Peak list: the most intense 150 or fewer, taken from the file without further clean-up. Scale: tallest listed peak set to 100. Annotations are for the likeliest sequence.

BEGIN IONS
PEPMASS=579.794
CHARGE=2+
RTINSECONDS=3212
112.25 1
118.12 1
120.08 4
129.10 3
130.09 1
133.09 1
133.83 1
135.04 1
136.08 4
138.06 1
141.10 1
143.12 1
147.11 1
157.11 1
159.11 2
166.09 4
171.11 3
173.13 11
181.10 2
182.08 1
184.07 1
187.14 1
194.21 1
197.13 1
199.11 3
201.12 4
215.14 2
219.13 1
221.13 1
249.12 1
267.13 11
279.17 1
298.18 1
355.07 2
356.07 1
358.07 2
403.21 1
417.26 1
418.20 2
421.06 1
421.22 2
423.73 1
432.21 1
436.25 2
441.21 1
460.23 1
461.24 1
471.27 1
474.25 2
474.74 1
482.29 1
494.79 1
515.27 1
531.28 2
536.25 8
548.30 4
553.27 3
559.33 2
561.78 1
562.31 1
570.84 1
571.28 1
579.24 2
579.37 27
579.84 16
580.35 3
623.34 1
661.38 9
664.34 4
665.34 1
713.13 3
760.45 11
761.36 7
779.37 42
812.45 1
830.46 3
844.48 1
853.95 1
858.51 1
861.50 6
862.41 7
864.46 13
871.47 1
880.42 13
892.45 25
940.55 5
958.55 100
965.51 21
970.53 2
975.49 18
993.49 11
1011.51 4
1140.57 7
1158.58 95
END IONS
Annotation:
* 166.09 = y1 +F
* 267.13 = y2 +T
* 623.34 = y5 +KDI
* 421.22 = b3 +RTY
* 536.25 = b4 +D
* 664.34 = b5 +K
* 779.37 = b6 +D
* 892.45 = b7 +I
* 993.49 = b8 +T
* 249.12 = y2-H2O
* 761.36 = b6-H2O
* 975.49 = b8-H2O
* 864.46 = a7
* 965.51 = a8
* 571.28 = precursor-NH3^2
* 1158.58 = precursor
* 120.08 = F immonium
* 136.08 = Y immonium
* 665.34 = b5+i
Sequence: RTYDKDITF - near certain, 99%
Modified residues: none | Intensity explained: 47% | Backbone bonds with an ion: 6 of 8 | Measured neutral mass: 1157.573 Da | Order not fixed by the main ion series: R1-Y3

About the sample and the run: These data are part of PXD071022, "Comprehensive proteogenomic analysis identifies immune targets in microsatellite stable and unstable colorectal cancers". Species sampled: Homo sapiens. Conditions of this sample: material: primary tumor tissue (colon); clinical group: colorectal adenocarcinoma; extract: HLA class I peptides (W6/32 immunoprecipitation). Protease: none. The mass spectrometer used for acquisition was Orbitrap Ascend.